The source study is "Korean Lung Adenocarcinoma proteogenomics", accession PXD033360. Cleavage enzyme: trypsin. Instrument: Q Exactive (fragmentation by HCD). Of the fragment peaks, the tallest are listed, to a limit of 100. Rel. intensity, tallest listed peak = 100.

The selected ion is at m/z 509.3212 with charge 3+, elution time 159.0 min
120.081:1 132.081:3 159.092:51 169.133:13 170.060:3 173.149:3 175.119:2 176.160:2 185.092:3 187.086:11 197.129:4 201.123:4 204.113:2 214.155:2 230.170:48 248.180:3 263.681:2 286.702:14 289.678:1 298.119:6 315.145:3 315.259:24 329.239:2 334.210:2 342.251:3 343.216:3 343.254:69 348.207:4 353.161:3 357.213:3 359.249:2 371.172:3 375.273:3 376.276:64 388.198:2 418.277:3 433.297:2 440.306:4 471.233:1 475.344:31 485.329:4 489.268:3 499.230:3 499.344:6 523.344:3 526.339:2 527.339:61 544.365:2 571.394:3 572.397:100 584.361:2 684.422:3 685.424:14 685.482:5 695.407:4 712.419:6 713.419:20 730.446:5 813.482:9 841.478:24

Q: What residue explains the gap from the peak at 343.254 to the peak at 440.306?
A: A gap of 97.052 fits proline (P), residue mass 97.053.

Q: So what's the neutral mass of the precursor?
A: 1524.942 Da, the result of (m/z minus 1.00728) times 3.

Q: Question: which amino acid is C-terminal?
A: Lysine, i.e. K.

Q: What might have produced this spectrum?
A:
* [+229.1629]-IPSWQIPVK[+229.1629] [99%]

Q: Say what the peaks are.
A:
mz,ion
376.276,y1
475.344,y2
572.397,y3
286.702,y3 2+
685.482,y4
343.254,b1
440.306,b2
527.339,b3
713.419,b4
841.478,b5
359.249,y1-NH3
695.407,b4-H2O
315.259,a1
499.344,a3
685.424,a4
813.482,a5
169.133,int. PV-CO
185.092,int. PS
197.129,int. PV
315.145,int. WQ
353.161,int. PSW-H2O
371.172,int. PSW
499.230,int. PSWQ
159.092,imm W
230.170,cleaved tag

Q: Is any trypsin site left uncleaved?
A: No, none.

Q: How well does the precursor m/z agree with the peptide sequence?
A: The error is -1.1 ppm, given a calculated m/z of 509.3217.

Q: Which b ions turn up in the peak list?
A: b1, b2, b3, b4 and b5.

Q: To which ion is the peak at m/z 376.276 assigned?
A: m/z 376.276 is y1: the last residue (K), charge 1+.